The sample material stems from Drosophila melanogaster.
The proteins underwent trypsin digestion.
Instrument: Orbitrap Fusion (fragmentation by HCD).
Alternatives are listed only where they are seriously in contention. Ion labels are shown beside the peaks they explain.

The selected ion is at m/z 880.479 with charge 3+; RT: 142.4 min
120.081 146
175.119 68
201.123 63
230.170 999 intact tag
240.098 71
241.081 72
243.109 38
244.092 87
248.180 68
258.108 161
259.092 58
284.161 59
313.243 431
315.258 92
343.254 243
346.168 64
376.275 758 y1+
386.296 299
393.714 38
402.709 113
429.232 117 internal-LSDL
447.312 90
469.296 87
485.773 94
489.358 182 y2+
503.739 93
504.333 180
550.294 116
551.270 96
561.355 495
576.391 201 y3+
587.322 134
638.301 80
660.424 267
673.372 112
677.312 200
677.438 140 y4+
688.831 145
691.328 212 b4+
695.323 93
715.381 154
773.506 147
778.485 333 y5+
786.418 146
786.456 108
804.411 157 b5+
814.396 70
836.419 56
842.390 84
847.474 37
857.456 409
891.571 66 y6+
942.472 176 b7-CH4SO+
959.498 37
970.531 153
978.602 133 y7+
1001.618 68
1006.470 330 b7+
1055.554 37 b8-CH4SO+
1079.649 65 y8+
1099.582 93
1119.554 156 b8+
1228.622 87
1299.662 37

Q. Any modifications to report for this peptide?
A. Yes. On the peptide: a TMT 6/10/11-plex tag on the N-terminus, oxidation on M1 and a TMT 6/10/11-plex tag on K20.

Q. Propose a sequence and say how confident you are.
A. [+229.1629]-M[+15.9949]EGQLSDLQEALTSITTSLK[+229.1629]
Probability correct: 99%
Other candidates: none close

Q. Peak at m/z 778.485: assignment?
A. m/z 778.485 represents y5+, namely the last 5 residues (TTSLK), charge 1+.

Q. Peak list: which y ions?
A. y1, y2, y3, y4, y5, y6, y7 and y8.

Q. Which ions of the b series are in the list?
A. b4, b5, b7 and b8.